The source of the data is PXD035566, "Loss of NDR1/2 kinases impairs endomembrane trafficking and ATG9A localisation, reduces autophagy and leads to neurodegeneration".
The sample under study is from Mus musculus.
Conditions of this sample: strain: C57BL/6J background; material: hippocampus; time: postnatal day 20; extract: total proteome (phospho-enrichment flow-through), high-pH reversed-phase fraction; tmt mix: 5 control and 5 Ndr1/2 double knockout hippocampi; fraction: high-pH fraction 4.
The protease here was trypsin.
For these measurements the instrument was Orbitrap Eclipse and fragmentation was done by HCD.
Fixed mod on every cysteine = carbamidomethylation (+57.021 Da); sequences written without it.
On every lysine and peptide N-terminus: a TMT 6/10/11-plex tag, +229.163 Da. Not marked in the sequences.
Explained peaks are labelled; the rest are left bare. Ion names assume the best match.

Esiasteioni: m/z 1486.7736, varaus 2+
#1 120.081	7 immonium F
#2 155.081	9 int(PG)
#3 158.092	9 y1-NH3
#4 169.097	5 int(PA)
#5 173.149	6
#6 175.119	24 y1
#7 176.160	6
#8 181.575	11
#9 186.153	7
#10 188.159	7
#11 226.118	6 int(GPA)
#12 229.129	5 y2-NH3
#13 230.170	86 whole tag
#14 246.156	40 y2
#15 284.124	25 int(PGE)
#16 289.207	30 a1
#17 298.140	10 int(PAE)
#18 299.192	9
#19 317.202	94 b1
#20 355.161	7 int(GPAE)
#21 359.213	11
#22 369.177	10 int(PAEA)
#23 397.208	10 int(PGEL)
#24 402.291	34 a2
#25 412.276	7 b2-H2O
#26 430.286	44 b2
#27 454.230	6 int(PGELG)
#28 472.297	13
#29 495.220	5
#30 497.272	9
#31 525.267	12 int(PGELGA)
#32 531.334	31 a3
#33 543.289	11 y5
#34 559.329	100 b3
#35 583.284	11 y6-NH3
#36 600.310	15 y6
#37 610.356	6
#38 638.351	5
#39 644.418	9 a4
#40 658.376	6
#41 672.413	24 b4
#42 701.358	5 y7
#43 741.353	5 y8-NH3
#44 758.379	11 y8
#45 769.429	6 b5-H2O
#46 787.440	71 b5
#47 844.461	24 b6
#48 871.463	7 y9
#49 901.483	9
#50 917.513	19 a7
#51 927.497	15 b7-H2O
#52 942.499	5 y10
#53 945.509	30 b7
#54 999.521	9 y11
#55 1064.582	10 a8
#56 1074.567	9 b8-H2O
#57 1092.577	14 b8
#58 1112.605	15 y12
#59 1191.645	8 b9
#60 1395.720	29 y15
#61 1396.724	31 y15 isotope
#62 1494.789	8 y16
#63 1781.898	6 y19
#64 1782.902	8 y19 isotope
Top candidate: SIELDGTFVGTEVPGELGALGTGPAEAR, confident, 99%
PTMs: only the fixed ones
Formula: C127[13C]4H211N32[15N]O45
Calculated mass: 2971.5341 Da
Matched intensity: 90%
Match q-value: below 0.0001
Stretches of unproven order: G10-E12, P14-E16, P24-E26